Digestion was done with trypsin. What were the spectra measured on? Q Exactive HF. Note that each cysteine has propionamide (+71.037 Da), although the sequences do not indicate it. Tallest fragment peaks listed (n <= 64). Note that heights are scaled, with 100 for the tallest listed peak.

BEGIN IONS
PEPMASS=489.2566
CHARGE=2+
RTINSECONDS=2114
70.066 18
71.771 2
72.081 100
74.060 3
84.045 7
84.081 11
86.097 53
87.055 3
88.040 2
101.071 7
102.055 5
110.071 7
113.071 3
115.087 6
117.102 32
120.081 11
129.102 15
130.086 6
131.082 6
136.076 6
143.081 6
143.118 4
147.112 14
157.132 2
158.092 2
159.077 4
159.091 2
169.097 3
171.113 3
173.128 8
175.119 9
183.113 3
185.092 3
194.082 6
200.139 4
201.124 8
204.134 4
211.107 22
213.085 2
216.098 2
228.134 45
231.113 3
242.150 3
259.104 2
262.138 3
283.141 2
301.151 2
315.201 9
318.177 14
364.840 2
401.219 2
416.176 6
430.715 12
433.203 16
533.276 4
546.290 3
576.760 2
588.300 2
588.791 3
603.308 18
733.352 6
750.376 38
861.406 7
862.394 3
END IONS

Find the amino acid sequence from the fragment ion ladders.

Precursor at m/z 489.2566 and 2+, hence neutral mass 976.499 Da.

Reading from the C-terminal end, the y series starts at water plus a proton (19.018):
y1 147.112: +128.094 = K
y2 204.134: +57.022 = G
y3 318.177: +114.043 = N
y4 433.203: +115.026 = D
y5 546.290: +113.087 = L/I
y6 603.308: +57.018 = G
y7 750.376: +147.068 = F
Remaining mass between the last y ion and MH+: 227.13 = tentatively A + R, or L/I + N, or Q + V, order unknown

What the steps support is {227.13}FGLDNGK; they leave the rest open. Any L could be I.

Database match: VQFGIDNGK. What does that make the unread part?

- VQ: calculated 227.127, observed 227.13
Whole peptide: calculated 976.498 Da, measured 976.499.

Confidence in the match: secure, 99%
Peak annotations:
  72.081 imm(V)
  84.045 imm(Q-NH3)
  84.081 imm(K-NH3)
  86.097 imm(L/I)
  87.055 imm(N)
  88.040 imm(D)
  101.071 imm(Q)
  120.081 imm(F)
  129.102 y_1-H2O
  130.086 y_1-NH3
  143.118 internal-GI-CO
  147.112 y_1
  171.113 internal-GI
  200.139 a_2
  204.134 y_2
  211.107 b_2-NH3
  228.134 b_2
  301.151 y_3-NH3
  318.177 y_3
  416.176 y_4-NH3
  430.715 y_8-H2O(2+)
  433.203 y_4
  546.290 y_5
  603.308 y_6
  733.352 y_7-NH3
  750.376 y_7
  861.406 y_8-NH3